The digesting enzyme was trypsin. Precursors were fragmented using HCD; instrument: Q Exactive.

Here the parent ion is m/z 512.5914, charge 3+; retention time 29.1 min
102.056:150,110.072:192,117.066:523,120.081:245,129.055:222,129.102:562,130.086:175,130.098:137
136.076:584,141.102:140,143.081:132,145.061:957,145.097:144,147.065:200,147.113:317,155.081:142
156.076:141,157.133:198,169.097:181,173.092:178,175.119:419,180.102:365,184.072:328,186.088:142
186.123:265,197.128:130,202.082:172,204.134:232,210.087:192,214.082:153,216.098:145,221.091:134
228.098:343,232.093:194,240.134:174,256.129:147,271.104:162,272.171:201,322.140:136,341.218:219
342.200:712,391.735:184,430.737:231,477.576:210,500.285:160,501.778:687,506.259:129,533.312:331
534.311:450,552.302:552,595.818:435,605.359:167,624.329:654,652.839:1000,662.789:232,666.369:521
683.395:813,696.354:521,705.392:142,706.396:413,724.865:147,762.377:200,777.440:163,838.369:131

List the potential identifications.
- SGSGGSTGYVPTGRPR, 99%

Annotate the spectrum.
117.066,a_2
136.076,imm(Y)
145.061,b_2
175.119,y_1
184.072,internal GSG-H2O
197.128,internal VP
202.082,internal GSG
214.082,b_3-H2O
221.091,internal GY
232.093,b_3
256.129,internal PTG
271.104,b_4-H2O
272.171,y_2
322.140,internal TGY
342.200,y_6++
391.735,y_7++
501.778,y_9++
552.302,y_10++
595.818,y_11++
624.329,y_12++
652.839,y_13++
666.369,y_6-NH3
683.395,y_6
696.354,y_14++
724.865,y_15++